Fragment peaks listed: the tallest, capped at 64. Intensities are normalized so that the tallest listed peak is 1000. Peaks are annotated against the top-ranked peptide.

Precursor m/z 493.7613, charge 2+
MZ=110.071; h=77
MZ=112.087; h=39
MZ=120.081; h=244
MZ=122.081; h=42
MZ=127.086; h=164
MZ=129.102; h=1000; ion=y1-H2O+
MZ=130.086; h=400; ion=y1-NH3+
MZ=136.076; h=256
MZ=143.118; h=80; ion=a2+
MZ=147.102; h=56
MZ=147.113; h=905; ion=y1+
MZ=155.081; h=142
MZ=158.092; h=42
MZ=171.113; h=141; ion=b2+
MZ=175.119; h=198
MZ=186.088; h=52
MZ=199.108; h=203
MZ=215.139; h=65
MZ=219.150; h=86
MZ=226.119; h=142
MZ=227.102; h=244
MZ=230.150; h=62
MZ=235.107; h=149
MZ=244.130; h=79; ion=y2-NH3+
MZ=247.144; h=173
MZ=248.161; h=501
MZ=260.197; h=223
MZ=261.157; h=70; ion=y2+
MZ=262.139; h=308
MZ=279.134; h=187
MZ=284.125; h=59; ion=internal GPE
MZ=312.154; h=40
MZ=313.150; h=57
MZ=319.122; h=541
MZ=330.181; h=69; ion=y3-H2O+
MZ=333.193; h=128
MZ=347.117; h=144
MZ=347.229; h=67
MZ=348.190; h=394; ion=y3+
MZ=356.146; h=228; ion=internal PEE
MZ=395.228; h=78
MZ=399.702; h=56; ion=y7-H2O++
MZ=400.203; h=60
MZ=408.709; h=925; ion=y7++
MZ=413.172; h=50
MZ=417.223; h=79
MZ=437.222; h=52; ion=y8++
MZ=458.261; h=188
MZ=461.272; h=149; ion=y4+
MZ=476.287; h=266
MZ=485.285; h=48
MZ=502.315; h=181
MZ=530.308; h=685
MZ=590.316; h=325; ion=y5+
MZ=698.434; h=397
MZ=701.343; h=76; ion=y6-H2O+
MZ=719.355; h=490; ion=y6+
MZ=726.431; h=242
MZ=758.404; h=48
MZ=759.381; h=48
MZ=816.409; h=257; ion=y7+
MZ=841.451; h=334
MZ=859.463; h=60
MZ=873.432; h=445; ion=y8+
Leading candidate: LGPEEISNK
Chance of being right: 99%
Share of listed intensity explained: 46%
Cleavages seen: 8 of 8
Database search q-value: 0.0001
Protein: 2,4-dienoyl-CoA reductase [(3E)-enoyl-CoA-producing] (A0A3Q7ID82)
Position in protein: 213-221
Species: Solanum lycopersicum
Neutral mass: 985.508 Da
Residues whose order the peaks leave open: none

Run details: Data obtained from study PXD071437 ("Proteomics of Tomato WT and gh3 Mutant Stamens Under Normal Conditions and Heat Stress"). Species: Solanum lycopersicum. The sample: strain: Micro-Tom; material: stamens from 10 mm floral buds. The sample was digested using trypsin. Acquisition was done on Q Exactive.